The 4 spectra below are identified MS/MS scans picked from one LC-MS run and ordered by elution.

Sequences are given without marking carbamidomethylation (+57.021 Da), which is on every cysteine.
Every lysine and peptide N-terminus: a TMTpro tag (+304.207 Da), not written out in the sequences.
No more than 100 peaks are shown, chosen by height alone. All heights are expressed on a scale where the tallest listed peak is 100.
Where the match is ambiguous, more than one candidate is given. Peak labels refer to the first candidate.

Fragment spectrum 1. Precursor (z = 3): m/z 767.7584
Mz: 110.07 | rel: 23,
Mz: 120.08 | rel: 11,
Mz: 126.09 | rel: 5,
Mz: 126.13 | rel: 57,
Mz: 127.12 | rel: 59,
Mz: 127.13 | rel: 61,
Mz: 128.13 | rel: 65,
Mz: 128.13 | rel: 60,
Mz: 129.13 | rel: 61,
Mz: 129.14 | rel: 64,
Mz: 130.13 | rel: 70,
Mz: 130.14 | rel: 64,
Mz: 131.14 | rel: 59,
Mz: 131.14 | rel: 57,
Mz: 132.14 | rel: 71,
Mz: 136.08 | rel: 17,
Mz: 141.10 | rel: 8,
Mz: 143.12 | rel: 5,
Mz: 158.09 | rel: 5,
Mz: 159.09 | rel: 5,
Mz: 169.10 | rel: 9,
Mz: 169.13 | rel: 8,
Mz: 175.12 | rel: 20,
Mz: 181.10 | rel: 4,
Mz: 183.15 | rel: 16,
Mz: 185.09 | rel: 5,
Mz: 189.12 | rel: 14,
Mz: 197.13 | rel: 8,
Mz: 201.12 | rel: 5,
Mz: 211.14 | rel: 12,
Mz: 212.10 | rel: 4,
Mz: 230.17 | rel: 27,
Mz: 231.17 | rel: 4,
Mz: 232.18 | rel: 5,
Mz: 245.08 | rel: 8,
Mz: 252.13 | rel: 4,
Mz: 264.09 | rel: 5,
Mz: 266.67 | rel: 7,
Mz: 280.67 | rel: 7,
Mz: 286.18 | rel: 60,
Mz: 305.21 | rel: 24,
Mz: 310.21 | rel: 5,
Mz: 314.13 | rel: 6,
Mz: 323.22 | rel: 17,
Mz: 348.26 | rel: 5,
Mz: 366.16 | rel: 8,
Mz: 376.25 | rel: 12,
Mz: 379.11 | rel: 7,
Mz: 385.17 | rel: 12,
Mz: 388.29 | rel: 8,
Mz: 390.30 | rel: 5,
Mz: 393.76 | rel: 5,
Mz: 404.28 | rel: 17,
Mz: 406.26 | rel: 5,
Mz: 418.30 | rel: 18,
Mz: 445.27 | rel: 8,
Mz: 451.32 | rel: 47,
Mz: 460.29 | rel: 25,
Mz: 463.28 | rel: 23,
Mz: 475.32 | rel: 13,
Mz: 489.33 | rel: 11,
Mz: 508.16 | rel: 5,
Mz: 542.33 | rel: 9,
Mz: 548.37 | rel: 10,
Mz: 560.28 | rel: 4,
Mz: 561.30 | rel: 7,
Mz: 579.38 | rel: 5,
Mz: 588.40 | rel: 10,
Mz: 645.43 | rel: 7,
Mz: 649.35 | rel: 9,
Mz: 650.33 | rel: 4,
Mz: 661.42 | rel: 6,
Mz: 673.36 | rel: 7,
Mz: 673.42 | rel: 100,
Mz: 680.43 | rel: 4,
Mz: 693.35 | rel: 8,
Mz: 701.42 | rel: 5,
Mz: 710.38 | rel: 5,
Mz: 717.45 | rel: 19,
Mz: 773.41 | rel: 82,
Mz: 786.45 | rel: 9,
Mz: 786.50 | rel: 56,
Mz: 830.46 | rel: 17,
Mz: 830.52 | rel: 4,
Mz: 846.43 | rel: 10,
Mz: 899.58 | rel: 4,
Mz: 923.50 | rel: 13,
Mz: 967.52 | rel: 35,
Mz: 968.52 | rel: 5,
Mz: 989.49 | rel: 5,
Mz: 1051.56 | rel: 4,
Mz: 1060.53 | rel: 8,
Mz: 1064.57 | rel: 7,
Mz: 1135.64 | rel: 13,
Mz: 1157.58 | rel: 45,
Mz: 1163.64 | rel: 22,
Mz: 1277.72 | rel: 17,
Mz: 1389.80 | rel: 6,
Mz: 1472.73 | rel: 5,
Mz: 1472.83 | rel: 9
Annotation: {"175.12": "y1+", "460.29": "y4+", "773.41": "y7+", "989.49": "y9+", "1060.53": "y10+", "1157.58": "y11+", "376.25": "b1+", "463.28": "b2+", "673.42": "b4+", "786.50": "b5+", "899.58": "b6+", "158.09": "y1-NH3+", "445.27": "b2-H2O+", "542.33": "b3-H2O+", "348.26": "a1+", "645.43": "a4+", "286.18": "internal-AIT", "314.13": "internal-TDP", "385.17": "internal-PATD", "305.21": "whole tag", "126.13": "tag reporter", "127.12": "tag reporter", "127.13": "tag reporter", "128.13": "tag reporter", "128.13": "tag reporter", "129.13": "tag reporter", "129.14": "tag reporter", "130.13": "tag reporter", "130.14": "tag reporter", "131.14": "tag reporter", "131.14": "tag reporter", "132.14": "tag reporter"}
Peptide call: ASPLLLSSAPATDPTDAITR, probability 99%
Matched intensity: 65% | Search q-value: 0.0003 | Neutral mass: 2300.253 Da

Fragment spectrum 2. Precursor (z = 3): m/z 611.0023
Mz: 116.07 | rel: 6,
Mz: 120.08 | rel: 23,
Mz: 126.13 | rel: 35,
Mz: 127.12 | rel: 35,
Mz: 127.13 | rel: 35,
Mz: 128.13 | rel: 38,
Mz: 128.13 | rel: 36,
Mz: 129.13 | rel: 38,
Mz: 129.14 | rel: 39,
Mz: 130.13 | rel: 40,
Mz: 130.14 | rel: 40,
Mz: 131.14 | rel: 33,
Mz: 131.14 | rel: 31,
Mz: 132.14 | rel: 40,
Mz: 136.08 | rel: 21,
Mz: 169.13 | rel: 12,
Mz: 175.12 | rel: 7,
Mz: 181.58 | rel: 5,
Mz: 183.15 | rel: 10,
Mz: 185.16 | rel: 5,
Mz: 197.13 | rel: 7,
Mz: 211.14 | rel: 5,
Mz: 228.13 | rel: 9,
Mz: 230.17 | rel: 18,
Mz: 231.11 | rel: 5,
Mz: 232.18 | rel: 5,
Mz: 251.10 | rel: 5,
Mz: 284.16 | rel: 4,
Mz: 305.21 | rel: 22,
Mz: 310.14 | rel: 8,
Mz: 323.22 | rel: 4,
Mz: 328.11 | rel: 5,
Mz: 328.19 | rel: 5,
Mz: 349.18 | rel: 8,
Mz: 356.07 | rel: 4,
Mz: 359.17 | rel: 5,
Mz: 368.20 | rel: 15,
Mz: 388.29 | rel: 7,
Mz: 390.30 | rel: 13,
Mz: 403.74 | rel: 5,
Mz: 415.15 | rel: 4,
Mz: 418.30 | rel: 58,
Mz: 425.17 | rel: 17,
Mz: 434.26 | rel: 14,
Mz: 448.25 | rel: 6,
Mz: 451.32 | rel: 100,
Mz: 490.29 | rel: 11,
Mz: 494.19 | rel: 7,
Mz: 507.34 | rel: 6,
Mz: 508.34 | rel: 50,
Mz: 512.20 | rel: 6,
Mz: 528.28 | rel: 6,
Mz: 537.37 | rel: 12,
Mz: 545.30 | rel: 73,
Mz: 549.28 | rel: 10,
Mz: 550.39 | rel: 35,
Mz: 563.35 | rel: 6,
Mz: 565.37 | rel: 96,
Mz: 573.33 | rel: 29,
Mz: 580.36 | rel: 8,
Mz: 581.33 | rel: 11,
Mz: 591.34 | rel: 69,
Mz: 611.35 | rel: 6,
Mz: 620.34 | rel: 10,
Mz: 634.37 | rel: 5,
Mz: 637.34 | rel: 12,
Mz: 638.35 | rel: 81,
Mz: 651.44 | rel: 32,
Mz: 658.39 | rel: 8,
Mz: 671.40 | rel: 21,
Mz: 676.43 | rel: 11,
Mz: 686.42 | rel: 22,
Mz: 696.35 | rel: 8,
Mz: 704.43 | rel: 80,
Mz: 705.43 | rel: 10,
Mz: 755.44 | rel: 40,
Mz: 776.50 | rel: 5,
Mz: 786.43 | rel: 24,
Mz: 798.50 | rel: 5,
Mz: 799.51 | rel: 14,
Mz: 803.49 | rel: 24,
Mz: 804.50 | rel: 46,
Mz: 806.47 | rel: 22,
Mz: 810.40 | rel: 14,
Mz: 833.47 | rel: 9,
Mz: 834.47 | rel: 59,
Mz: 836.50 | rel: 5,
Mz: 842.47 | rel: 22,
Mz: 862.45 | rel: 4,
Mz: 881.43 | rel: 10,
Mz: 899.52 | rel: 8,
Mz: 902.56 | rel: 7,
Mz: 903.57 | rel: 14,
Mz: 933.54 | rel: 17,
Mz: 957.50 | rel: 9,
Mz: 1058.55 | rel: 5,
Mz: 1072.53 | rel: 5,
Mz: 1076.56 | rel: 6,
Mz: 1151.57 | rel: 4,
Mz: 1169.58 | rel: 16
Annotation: {"175.12": "y1+", "349.18": "y3+", "448.25": "y4+", "545.30": "y5+", "658.39": "y6+", "755.44": "y7+", "842.47": "y8+", "957.50": "y9+", "1072.53": "y10+", "1169.58": "y11+", "418.30": "b1+", "565.37": "b2+", "1076.56": "b7+", "528.28": "y5-NH3+", "1151.57": "y11-H2O+", "1058.55": "b7-H2O+", "390.30": "a1+", "537.37": "a2+", "284.16": "internal-PVS", "310.14": "internal-PPD", "328.11": "internal-PDD", "415.15": "internal-PDDS", "425.17": "internal-PPDD", "512.20": "internal-PPDDS", "581.33": "internal-PLPVSS", "120.08": "F immonium", "305.21": "whole tag", "126.13": "tag reporter", "127.12": "tag reporter", "127.13": "tag reporter", "128.13": "tag reporter", "128.13": "tag reporter", "129.13": "tag reporter", "129.14": "tag reporter", "130.13": "tag reporter", "130.14": "tag reporter", "131.14": "tag reporter", "131.14": "tag reporter", "132.14": "tag reporter"}
Peptide call: LFPPDDSPLPVSSR, probability 99%
Matched intensity: 46% | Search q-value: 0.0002 | Neutral mass: 1829.985 Da
Probably mixed in: GQTLVVQFTVK, 3+, precursor 610.04. Ions: y1+ 451.32, b2+ 490.29, y2+ 550.39, b3+ 591.34, y3+ 651.44, b4+ 704.43, y4+ 798.50, b5+ 803.49, b6+ 902.56

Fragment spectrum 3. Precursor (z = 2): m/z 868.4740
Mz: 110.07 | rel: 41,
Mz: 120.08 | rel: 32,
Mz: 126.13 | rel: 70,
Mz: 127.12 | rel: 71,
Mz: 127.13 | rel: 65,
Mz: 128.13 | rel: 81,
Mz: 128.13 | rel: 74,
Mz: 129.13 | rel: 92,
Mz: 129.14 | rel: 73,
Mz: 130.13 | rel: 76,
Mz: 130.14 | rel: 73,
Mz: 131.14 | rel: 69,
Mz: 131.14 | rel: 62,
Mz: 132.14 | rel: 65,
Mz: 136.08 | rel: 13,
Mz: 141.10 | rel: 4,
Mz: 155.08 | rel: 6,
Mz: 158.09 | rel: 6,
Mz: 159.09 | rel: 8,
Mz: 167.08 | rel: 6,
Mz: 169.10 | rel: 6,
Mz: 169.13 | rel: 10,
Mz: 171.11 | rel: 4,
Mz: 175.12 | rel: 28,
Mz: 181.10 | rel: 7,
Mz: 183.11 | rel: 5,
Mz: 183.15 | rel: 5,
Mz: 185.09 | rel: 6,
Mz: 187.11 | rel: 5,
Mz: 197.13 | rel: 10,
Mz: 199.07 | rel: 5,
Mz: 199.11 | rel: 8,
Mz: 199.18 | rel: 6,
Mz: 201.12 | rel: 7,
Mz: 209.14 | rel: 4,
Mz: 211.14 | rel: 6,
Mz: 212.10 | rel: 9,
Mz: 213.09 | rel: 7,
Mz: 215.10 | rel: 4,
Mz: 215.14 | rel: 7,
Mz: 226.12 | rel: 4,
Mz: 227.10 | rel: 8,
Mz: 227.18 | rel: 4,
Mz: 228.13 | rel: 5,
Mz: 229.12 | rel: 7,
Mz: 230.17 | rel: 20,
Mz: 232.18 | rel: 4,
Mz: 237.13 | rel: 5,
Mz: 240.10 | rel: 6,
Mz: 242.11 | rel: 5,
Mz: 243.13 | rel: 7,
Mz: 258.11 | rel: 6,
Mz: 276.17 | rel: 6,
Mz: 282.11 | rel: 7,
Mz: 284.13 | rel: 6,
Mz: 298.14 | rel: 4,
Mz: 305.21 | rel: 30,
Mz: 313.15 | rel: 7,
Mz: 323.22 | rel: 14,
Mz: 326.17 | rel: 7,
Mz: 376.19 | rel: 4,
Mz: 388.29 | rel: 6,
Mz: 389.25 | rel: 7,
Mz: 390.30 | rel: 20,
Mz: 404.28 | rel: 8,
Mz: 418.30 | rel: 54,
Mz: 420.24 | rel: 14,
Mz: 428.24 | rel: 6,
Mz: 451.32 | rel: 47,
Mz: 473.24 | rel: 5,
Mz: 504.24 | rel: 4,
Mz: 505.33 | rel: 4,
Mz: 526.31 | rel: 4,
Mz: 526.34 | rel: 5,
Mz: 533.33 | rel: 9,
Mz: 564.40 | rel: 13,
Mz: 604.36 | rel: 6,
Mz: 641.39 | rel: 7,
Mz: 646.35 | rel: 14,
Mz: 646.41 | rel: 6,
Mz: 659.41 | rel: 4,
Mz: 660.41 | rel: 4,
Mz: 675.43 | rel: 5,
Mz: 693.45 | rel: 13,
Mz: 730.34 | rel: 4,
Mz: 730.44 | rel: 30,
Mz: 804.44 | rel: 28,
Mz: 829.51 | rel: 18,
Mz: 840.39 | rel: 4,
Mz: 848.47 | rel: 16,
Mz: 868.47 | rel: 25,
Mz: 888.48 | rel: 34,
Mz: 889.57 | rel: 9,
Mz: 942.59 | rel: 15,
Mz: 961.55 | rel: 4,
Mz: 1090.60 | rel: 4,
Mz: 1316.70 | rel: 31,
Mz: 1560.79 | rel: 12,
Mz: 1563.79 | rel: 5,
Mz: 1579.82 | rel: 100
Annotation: {"175.12": "y1+", "276.17": "y2+", "389.25": "y3+", "646.35": "y5+", "888.48": "y7+", "1316.70": "y11+", "420.24": "b1+", "533.33": "b2+", "646.41": "b3+", "848.47": "b5+", "961.55": "b6+", "1090.60": "b7+", "158.09": "y1-NH3+", "505.33": "a2+", "868.47": "prec++", "305.21": "whole tag", "126.13": "tag reporter", "127.12": "tag reporter", "127.13": "tag reporter", "128.13": "tag reporter", "128.13": "tag reporter", "129.13": "tag reporter", "129.14": "tag reporter", "130.13": "tag reporter", "130.14": "tag reporter", "131.14": "tag reporter", "131.14": "tag reporter", "132.14": "tag reporter"}
Peptide call: DLLSDLEQEITR, probability 99%
Matched intensity: 58% | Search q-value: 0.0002 | Neutral mass: 1734.933 Da

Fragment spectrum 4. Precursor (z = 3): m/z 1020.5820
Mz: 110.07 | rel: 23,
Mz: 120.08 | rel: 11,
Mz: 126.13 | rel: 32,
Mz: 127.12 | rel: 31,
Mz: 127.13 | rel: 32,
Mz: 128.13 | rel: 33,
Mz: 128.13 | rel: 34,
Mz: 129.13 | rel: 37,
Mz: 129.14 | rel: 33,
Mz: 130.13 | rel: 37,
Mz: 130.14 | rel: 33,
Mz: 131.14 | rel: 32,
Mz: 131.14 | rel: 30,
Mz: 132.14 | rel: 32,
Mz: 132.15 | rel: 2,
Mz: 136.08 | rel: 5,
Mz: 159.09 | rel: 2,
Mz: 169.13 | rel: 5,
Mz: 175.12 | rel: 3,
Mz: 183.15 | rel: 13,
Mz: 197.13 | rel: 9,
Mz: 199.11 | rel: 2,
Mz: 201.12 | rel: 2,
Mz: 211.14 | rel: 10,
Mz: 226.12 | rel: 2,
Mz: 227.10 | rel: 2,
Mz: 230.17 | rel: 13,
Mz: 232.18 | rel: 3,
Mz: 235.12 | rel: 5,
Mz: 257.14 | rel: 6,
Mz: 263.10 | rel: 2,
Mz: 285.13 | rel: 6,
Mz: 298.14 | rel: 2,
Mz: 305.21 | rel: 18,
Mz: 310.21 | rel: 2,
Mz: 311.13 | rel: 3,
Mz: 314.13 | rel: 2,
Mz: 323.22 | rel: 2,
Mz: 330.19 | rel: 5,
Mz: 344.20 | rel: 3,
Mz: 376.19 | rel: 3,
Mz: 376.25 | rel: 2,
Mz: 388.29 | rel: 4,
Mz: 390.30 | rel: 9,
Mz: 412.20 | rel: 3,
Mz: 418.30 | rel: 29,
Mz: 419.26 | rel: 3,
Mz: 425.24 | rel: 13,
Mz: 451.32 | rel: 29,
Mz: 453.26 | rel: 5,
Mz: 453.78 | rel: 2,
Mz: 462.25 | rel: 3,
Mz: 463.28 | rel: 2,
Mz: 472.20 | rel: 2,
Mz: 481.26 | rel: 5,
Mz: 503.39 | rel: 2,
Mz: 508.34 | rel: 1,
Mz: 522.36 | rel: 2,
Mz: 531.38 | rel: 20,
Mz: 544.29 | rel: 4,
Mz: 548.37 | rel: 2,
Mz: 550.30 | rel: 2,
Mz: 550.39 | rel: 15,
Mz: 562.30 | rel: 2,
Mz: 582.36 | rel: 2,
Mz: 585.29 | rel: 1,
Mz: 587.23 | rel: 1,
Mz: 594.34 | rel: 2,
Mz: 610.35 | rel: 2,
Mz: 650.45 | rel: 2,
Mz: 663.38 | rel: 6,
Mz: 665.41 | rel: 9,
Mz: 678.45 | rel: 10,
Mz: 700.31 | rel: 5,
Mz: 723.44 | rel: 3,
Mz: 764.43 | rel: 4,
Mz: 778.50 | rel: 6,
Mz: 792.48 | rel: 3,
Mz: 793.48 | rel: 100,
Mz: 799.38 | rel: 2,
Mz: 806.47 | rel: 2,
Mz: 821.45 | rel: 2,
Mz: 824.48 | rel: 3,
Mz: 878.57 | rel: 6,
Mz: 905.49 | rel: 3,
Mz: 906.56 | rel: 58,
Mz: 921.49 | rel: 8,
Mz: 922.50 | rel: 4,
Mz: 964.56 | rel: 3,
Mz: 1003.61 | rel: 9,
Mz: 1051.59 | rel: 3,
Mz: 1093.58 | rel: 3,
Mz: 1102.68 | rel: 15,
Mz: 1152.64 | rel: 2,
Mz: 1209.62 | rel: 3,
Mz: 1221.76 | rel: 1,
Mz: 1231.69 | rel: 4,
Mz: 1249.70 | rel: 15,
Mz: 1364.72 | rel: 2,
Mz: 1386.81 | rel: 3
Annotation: {"451.32": "y1+", "550.39": "y2+", "665.41": "y3+", "778.50": "y4+", "964.56": "y6+", "1051.59": "y7+", "1152.64": "y8+", "1249.70": "y9+", "1364.72": "y10+", "418.30": "b1+", "531.38": "b2+", "678.45": "b3+", "793.48": "b4+", "906.56": "b5+", "1003.61": "b6+", "1102.68": "b7+", "1386.81": "b9+", "1231.69": "y9-H2O+", "390.30": "a1+", "503.39": "a2+", "650.45": "a3+", "878.57": "a5+", "169.13": "internal-PV-CO", "183.15": "internal-IP-CO", "197.13": "internal-PV", "199.11": "internal-PT", "211.14": "internal-IP", "235.12": "internal-HP", "257.14": "internal-FH-CO", "263.10": "internal-FD", "285.13": "internal-FH", "310.21": "internal-IPV", "344.20": "internal-PVF", "376.19": "internal-LFD", "425.24": "internal-DIPV", "472.20": "internal-PTSGE", "481.26": "internal-PVFH", "585.29": "internal-PTSGEL", "110.07": "H immonium", "120.08": "F immonium", "305.21": "whole tag", "126.13": "tag reporter", "127.12": "tag reporter", "127.13": "tag reporter", "128.13": "tag reporter", "128.13": "tag reporter", "129.13": "tag reporter", "129.14": "tag reporter", "130.13": "tag reporter", "130.14": "tag reporter", "131.14": "tag reporter", "131.14": "tag reporter", "132.14": "tag reporter", "132.15": "tag reporter"}
Peptide call: LLFDIPVFHPLVDPTSGELDVK, probability 99%
Matched intensity: 86% | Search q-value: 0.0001 | Neutral mass: 3058.724 Da

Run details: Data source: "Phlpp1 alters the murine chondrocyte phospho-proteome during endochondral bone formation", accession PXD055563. Source species: Mus musculus. Protease for the digest: trypsin. Analysis was carried out on Orbitrap Fusion Lumos.